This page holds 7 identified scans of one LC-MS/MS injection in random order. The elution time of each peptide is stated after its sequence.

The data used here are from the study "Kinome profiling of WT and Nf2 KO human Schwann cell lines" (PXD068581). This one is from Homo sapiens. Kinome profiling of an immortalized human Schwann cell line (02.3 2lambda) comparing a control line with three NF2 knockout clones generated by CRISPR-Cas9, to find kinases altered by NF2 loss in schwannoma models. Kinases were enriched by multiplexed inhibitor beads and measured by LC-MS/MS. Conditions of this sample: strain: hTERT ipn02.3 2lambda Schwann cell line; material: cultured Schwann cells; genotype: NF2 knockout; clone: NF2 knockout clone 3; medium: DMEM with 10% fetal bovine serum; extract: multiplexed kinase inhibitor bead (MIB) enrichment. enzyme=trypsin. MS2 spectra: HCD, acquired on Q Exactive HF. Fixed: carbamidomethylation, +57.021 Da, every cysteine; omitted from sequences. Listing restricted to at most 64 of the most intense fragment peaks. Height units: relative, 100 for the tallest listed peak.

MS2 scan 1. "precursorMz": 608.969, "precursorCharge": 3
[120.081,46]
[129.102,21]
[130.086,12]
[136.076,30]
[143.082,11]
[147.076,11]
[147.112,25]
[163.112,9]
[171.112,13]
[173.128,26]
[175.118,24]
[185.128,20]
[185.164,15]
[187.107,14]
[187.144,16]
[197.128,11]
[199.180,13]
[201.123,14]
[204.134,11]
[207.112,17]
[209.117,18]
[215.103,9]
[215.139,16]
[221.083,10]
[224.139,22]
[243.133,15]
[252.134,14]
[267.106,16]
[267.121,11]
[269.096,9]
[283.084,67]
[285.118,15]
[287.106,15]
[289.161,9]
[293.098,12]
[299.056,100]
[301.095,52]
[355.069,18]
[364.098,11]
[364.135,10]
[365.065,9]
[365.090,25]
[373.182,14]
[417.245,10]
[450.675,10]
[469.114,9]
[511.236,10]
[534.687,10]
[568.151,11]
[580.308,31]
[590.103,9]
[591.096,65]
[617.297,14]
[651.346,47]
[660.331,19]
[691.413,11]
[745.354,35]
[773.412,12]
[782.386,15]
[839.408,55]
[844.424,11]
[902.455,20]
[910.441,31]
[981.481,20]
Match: LVDM(ox)AAQVAAGMAYIER - 99%
Matched peaks:
[120.081,46] <unknown>
[129.102,21] <unknown>
[130.086,12] <unknown>
[136.076,30] <immonium Y>
[143.082,11] <unknown>
[147.076,11] <unknown>
[147.112,25] <unknown>
[163.112,9] <unknown>
[171.112,13] <unknown>
[173.128,26] <unknown>
[175.118,24] <y1+>
[185.128,20] <unknown>
[185.164,15] <a2+>
[187.107,14] <unknown>
[187.144,16] <unknown>
[197.128,11] <unknown>
[199.180,13] <unknown>
[201.123,14] <unknown>
[204.134,11] <unknown>
[207.112,17] <unknown>
[209.117,18] <unknown>
[215.103,9] <unknown>
[215.139,16] <unknown>
[221.083,10] <unknown>
[224.139,22] <unknown>
[243.133,15] <unknown>
[252.134,14] <unknown>
[267.106,16] <unknown>
[267.121,11] <unknown>
[269.096,9] <unknown>
[283.084,67] <unknown>
[285.118,15] <unknown>
[287.106,15] <unknown>
[289.161,9] <unknown>
[293.098,12] <unknown>
[299.056,100] <unknown>
[301.095,52] <unknown>
[355.069,18] <unknown>
[364.098,11] <unknown>
[364.135,10] <unknown>
[365.065,9] <unknown>
[365.090,25] <unknown>
[373.182,14] <unknown>
[417.245,10] <y3+>
[450.675,10] <unknown>
[469.114,9] <unknown>
[511.236,10] <unknown>
[534.687,10] <unknown>
[568.151,11] <unknown>
[580.308,31] <y4+>
[590.103,9] <unknown>
[591.096,65] <unknown>
[617.297,14] <b6+>
[651.346,47] <y5+>
[660.331,19] <unknown>
[691.413,11] <unknown>
[745.354,35] <b7+>
[773.412,12] <unknown>
[782.386,15] <y6+>
[839.408,55] <y7+>
[844.424,11] <b8+>
[902.455,20] <unknown>
[910.441,31] <y8+>
[981.481,20] <y9+>
tR = 95.0 min

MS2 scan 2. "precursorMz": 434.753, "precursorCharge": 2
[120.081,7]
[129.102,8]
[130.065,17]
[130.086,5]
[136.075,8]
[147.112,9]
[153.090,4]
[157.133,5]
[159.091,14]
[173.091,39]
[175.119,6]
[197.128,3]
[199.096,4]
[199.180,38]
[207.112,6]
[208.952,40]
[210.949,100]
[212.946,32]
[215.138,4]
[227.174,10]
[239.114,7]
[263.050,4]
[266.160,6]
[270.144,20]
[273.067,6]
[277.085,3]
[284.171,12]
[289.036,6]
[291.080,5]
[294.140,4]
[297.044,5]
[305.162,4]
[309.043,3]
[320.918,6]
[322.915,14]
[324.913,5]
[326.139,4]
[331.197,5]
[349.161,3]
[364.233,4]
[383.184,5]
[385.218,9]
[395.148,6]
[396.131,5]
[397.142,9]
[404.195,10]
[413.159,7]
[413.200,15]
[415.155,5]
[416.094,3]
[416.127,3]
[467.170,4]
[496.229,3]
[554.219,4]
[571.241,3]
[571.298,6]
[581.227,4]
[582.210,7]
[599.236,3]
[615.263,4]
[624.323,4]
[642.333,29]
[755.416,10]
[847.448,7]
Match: LLAWTHK - 99%
Matched peaks:
[120.081,7] <unknown>
[129.102,8] <y1-H2O+>
[130.065,17] <unknown>
[130.086,5] <y1-NH3+>
[136.075,8] <unknown>
[147.112,9] <y1+>
[153.090,4] <unknown>
[157.133,5] <unknown>
[159.091,14] <immonium W>
[173.091,39] <unknown>
[175.119,6] <unknown>
[197.128,3] <unknown>
[199.096,4] <unknown>
[199.180,38] <a2+>
[207.112,6] <unknown>
[208.952,40] <unknown>
[210.949,100] <unknown>
[212.946,32] <unknown>
[215.138,4] <unknown>
[227.174,10] <b2+>
[239.114,7] <unknown>
[263.050,4] <unknown>
[266.160,6] <y2-H2O+>
[270.144,20] <unknown>
[273.067,6] <unknown>
[277.085,3] <unknown>
[284.171,12] <y2+>
[289.036,6] <unknown>
[291.080,5] <unknown>
[294.140,4] <unknown>
[297.044,5] <unknown>
[305.162,4] <unknown>
[309.043,3] <unknown>
[320.918,6] <unknown>
[322.915,14] <unknown>
[324.913,5] <unknown>
[326.139,4] <unknown>
[331.197,5] <unknown>
[349.161,3] <unknown>
[364.233,4] <unknown>
[383.184,5] <unknown>
[385.218,9] <y3+>
[395.148,6] <unknown>
[396.131,5] <unknown>
[397.142,9] <unknown>
[404.195,10] <unknown>
[413.159,7] <unknown>
[413.200,15] <unknown>
[415.155,5] <unknown>
[416.094,3] <unknown>
[416.127,3] <unknown>
[467.170,4] <unknown>
[496.229,3] <int AWTH>
[554.219,4] <unknown>
[571.241,3] <unknown>
[571.298,6] <y4+>
[581.227,4] <unknown>
[582.210,7] <unknown>
[599.236,3] <unknown>
[615.263,4] <unknown>
[624.323,4] <y5-H2O+>
[642.333,29] <y5+>
[755.416,10] <y6+>
[847.448,7] <unknown>
tR = 36.0 min

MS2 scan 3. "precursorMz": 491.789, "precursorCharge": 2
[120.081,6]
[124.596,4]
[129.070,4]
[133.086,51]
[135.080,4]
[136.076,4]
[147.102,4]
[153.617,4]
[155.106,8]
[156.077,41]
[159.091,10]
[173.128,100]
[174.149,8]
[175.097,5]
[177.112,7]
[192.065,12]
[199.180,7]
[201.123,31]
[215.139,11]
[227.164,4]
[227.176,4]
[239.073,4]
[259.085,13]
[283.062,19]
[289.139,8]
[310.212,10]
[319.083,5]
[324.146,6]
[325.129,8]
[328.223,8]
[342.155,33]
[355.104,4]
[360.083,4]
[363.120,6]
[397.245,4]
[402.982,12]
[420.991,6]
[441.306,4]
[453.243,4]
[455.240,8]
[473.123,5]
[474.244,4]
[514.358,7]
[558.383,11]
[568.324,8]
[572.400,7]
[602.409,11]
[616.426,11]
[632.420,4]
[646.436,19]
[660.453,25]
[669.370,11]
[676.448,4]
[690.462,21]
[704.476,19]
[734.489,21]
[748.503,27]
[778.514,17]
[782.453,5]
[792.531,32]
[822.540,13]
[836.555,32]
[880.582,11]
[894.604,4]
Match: SLLTLLWH - 99%
Matched peaks:
[120.081,6] <unknown>
[124.596,4] <unknown>
[129.070,4] <unknown>
[133.086,51] <unknown>
[135.080,4] <unknown>
[136.076,4] <unknown>
[147.102,4] <unknown>
[153.617,4] <unknown>
[155.106,8] <unknown>
[156.077,41] <y1+>
[159.091,10] <immonium W>
[173.128,100] <a2+>
[174.149,8] <unknown>
[175.097,5] <unknown>
[177.112,7] <unknown>
[192.065,12] <unknown>
[199.180,7] <unknown>
[201.123,31] <b2+>
[215.139,11] <unknown>
[227.164,4] <unknown>
[227.176,4] <unknown>
[239.073,4] <unknown>
[259.085,13] <unknown>
[283.062,19] <unknown>
[289.139,8] <unknown>
[310.212,10] <int LLT-H2O>
[319.083,5] <unknown>
[324.146,6] <y2-H2O+>
[325.129,8] <unknown>
[328.223,8] <int LLT>
[342.155,33] <y2+>
[355.104,4] <unknown>
[360.083,4] <unknown>
[363.120,6] <unknown>
[397.245,4] <b4-H2O+>
[402.982,12] <unknown>
[420.991,6] <unknown>
[441.306,4] <int LLTL>
[453.243,4] <unknown>
[455.240,8] <y3+>
[473.123,5] <unknown>
[474.244,4] <unknown>
[514.358,7] <unknown>
[558.383,11] <unknown>
[568.324,8] <y4+>
[572.400,7] <unknown>
[602.409,11] <unknown>
[616.426,11] <unknown>
[632.420,4] <unknown>
[646.436,19] <unknown>
[660.453,25] <unknown>
[669.370,11] <y5+>
[676.448,4] <unknown>
[690.462,21] <unknown>
[704.476,19] <unknown>
[734.489,21] <unknown>
[748.503,27] <unknown>
[778.514,17] <unknown>
[782.453,5] <y6+>
[792.531,32] <unknown>
[822.540,13] <unknown>
[836.555,32] <unknown>
[880.582,11] <unknown>
[894.604,4] <unknown>
tR = 116.3 min

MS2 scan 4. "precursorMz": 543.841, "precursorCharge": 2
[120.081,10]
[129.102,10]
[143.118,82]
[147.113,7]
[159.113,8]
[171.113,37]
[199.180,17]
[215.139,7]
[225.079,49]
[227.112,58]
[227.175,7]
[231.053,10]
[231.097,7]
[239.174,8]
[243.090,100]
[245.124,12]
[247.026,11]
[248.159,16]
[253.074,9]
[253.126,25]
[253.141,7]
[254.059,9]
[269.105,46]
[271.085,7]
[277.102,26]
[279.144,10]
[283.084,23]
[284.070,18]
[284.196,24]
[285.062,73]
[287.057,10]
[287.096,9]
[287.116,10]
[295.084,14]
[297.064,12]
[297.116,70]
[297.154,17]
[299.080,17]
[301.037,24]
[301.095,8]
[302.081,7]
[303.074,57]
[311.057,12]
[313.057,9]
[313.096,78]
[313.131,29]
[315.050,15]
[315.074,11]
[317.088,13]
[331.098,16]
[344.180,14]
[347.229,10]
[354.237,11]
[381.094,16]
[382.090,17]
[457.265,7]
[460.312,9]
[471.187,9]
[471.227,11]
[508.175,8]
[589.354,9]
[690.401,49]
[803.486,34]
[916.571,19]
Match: GILLTELVTK - 99%
Matched peaks:
[120.081,10] <unknown>
[129.102,10] <y1-H2O+>
[143.118,82] <a2+>
[147.113,7] <y1+>
[159.113,8] <unknown>
[171.113,37] <b2+>
[199.180,17] <unknown>
[215.139,7] <unknown>
[225.079,49] <unknown>
[227.112,58] <unknown>
[227.175,7] <unknown>
[231.053,10] <unknown>
[231.097,7] <unknown>
[239.174,8] <unknown>
[243.090,100] <unknown>
[245.124,12] <unknown>
[247.026,11] <unknown>
[248.159,16] <y2+>
[253.074,9] <unknown>
[253.126,25] <unknown>
[253.141,7] <unknown>
[254.059,9] <unknown>
[269.105,46] <unknown>
[271.085,7] <unknown>
[277.102,26] <unknown>
[279.144,10] <unknown>
[283.084,23] <unknown>
[284.070,18] <unknown>
[284.196,24] <b3+>
[285.062,73] <unknown>
[287.057,10] <unknown>
[287.096,9] <unknown>
[287.116,10] <unknown>
[295.084,14] <unknown>
[297.064,12] <unknown>
[297.116,70] <unknown>
[297.154,17] <unknown>
[299.080,17] <unknown>
[301.037,24] <unknown>
[301.095,8] <unknown>
[302.081,7] <unknown>
[303.074,57] <unknown>
[311.057,12] <unknown>
[313.057,9] <unknown>
[313.096,78] <unknown>
[313.131,29] <unknown>
[315.050,15] <unknown>
[315.074,11] <unknown>
[317.088,13] <unknown>
[331.098,16] <unknown>
[344.180,14] <int LTE>
[347.229,10] <y3+>
[354.237,11] <unknown>
[381.094,16] <unknown>
[382.090,17] <unknown>
[457.265,7] <int LLTE>
[460.312,9] <y4+>
[471.187,9] <unknown>
[471.227,11] <unknown>
[508.175,8] <unknown>
[589.354,9] <y5+>
[690.401,49] <y6+>
[803.486,34] <y7+>
[916.571,19] <y8+>
tR = 91.2 min

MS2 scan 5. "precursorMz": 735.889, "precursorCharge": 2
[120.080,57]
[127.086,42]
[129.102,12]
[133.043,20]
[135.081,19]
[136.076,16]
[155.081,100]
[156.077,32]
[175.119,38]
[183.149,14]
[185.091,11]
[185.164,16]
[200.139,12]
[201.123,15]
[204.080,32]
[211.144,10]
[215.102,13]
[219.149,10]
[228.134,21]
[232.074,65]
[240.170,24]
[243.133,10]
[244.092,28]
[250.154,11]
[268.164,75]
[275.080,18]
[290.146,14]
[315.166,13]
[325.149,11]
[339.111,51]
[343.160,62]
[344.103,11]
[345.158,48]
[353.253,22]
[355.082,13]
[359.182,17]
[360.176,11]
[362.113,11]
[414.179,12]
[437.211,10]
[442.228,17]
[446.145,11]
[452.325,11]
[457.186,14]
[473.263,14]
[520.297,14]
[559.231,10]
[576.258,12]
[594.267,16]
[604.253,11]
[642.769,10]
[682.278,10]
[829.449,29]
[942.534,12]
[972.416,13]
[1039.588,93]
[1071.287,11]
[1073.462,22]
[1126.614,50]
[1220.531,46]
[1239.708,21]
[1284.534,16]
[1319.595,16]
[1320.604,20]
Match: CALSPLGQLLQDR - 99%
Matched peaks:
[120.080,57] <unknown>
[127.086,42] <unknown>
[129.102,12] <unknown>
[133.043,20] <a1+>
[135.081,19] <unknown>
[136.076,16] <unknown>
[155.081,100] <unknown>
[156.077,32] <unknown>
[175.119,38] <y1+>
[183.149,14] <unknown>
[185.091,11] <unknown>
[185.164,16] <unknown>
[200.139,12] <unknown>
[201.123,15] <unknown>
[204.080,32] <a2+>
[211.144,10] <unknown>
[215.102,13] <unknown>
[219.149,10] <unknown>
[228.134,21] <unknown>
[232.074,65] <b2+>
[240.170,24] <unknown>
[243.133,10] <unknown>
[244.092,28] <unknown>
[250.154,11] <unknown>
[268.164,75] <int PLG>
[275.080,18] <unknown>
[290.146,14] <y2+>
[315.166,13] <unknown>
[325.149,11] <unknown>
[339.111,51] <unknown>
[343.160,62] <unknown>
[344.103,11] <unknown>
[345.158,48] <b3+>
[353.253,22] <unknown>
[355.082,13] <unknown>
[359.182,17] <unknown>
[360.176,11] <unknown>
[362.113,11] <unknown>
[414.179,12] <b4-H2O+>
[437.211,10] <unknown>
[442.228,17] <unknown>
[446.145,11] <unknown>
[452.325,11] <unknown>
[457.186,14] <unknown>
[473.263,14] <unknown>
[520.297,14] <y9++>
[559.231,10] <unknown>
[576.258,12] <unknown>
[594.267,16] <unknown>
[604.253,11] <unknown>
[642.769,10] <unknown>
[682.278,10] <unknown>
[829.449,29] <y7+>
[942.534,12] <y8+>
[972.416,13] <unknown>
[1039.588,93] <y9+>
[1071.287,11] <unknown>
[1073.462,22] <unknown>
[1126.614,50] <y10+>
[1220.531,46] <unknown>
[1239.708,21] <y11+>
[1284.534,16] <unknown>
[1319.595,16] <unknown>
[1320.604,20] <unknown>
tR = 98.9 min

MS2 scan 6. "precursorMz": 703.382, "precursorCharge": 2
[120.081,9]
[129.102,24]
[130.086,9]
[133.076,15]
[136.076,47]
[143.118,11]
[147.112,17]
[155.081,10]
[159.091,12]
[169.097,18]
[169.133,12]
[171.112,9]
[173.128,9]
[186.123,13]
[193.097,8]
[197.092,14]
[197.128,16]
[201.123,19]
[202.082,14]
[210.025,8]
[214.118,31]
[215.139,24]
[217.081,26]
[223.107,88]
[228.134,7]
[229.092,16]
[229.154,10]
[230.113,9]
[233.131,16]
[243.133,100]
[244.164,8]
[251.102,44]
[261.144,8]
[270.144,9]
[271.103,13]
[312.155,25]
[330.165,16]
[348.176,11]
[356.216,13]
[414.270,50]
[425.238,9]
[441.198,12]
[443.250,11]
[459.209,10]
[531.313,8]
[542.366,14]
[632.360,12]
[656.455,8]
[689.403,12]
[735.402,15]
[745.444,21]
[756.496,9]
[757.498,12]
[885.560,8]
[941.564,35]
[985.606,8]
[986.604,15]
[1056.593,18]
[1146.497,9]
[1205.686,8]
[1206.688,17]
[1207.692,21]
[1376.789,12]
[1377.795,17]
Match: SYVDPVITSISPK - 99%
Matched peaks:
[120.081,9] <unknown>
[129.102,24] <y1-H2O+>
[130.086,9] <y1-NH3+>
[133.076,15] <unknown>
[136.076,47] <immonium Y>
[143.118,11] <unknown>
[147.112,17] <y1+>
[155.081,10] <unknown>
[159.091,12] <unknown>
[169.097,18] <unknown>
[169.133,12] <unknown>
[171.112,9] <unknown>
[173.128,9] <unknown>
[186.123,13] <unknown>
[193.097,8] <unknown>
[197.092,14] <unknown>
[197.128,16] <unknown>
[201.123,19] <unknown>
[202.082,14] <unknown>
[210.025,8] <unknown>
[214.118,31] <unknown>
[215.139,24] <unknown>
[217.081,26] <unknown>
[223.107,88] <a2+>
[228.134,7] <unknown>
[229.092,16] <unknown>
[229.154,10] <unknown>
[230.113,9] <unknown>
[233.131,16] <unknown>
[243.133,100] <unknown>
[244.164,8] <y2+>
[251.102,44] <b2+>
[261.144,8] <unknown>
[270.144,9] <unknown>
[271.103,13] <unknown>
[312.155,25] <int VDP>
[330.165,16] <unknown>
[348.176,11] <unknown>
[356.216,13] <unknown>
[414.270,50] <unknown>
[425.238,9] <int DPVI>
[441.198,12] <unknown>
[443.250,11] <unknown>
[459.209,10] <unknown>
[531.313,8] <y5+>
[542.366,14] <unknown>
[632.360,12] <y6+>
[656.455,8] <unknown>
[689.403,12] <unknown>
[735.402,15] <unknown>
[745.444,21] <y7+>
[756.496,9] <unknown>
[757.498,12] <unknown>
[885.560,8] <unknown>
[941.564,35] <y9+>
[985.606,8] <unknown>
[986.604,15] <unknown>
[1056.593,18] <y10+>
[1146.497,9] <unknown>
[1205.686,8] <unknown>
[1206.688,17] <unknown>
[1207.692,21] <unknown>
[1376.789,12] <unknown>
[1377.795,17] <unknown>
tR = 79.9 min

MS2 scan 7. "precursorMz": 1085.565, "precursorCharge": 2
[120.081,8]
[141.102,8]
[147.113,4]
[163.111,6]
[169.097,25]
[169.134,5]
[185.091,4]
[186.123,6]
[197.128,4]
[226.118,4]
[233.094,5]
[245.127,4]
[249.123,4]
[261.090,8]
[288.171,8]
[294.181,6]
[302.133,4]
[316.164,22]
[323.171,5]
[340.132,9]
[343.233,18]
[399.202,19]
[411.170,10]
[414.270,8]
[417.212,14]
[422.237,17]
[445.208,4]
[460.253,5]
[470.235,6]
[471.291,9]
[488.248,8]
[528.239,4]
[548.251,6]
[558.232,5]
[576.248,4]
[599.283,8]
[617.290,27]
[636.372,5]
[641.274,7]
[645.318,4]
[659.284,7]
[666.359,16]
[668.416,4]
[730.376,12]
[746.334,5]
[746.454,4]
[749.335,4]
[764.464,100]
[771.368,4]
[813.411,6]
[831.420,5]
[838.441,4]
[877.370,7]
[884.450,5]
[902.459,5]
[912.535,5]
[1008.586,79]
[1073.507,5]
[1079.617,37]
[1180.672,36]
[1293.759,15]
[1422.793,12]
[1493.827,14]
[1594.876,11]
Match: EMPAFTAELTAPFPPVGAPVK - 99%
Matched peaks:
[120.081,8] <immonium F>
[141.102,8] <int PA-CO>
[147.113,4] <y1+>
[163.111,6] <unknown>
[169.097,25] <int PA>
[169.134,5] <int PV-CO>
[185.091,4] <unknown>
[186.123,6] <unknown>
[197.128,4] <int PV>
[226.118,4] <int GAP>
[233.094,5] <a2+>
[245.127,4] <int PF>
[249.123,4] <int FT>
[261.090,8] <b2+>
[288.171,8] <unknown>
[294.181,6] <int PPV>
[302.133,4] <int TAE>
[316.164,22] <int PAF>
[323.171,5] <unknown>
[340.132,9] <b3-H2O+>
[343.233,18] <y3+>
[399.202,19] <unknown>
[411.170,10] <b4-H2O+>
[414.270,8] <y4+>
[417.212,14] <int PAFT>
[422.237,17] <int PPVGA>
[445.208,4] <unknown>
[460.253,5] <unknown>
[470.235,6] <unknown>
[471.291,9] <y5+>
[488.248,8] <int PAFTA>
[528.239,4] <unknown>
[548.251,6] <a5+>
[558.232,5] <b5-H2O+>
[576.248,4] <b5+>
[599.283,8] <unknown>
[617.290,27] <int PAFTAE>
[636.372,5] <unknown>
[641.274,7] <unknown>
[645.318,4] <unknown>
[659.284,7] <b6-H2O+>
[666.359,16] <unknown>
[668.416,4] <unknown>
[730.376,12] <unknown>
[746.334,5] <unknown>
[746.454,4] <unknown>
[749.335,4] <unknown>
[764.464,100] <y8+>
[771.368,4] <unknown>
[813.411,6] <unknown>
[831.420,5] <unknown>
[838.441,4] <unknown>
[877.370,7] <b8+>
[884.450,5] <unknown>
[902.459,5] <unknown>
[912.535,5] <unknown>
[1008.586,79] <y10+>
[1073.507,5] <unknown>
[1079.617,37] <y11+>
[1180.672,36] <y12+>
[1293.759,15] <y13+>
[1422.793,12] <y14+>
[1493.827,14] <y15+>
[1594.876,11] <y16+>
tR = 116.1 min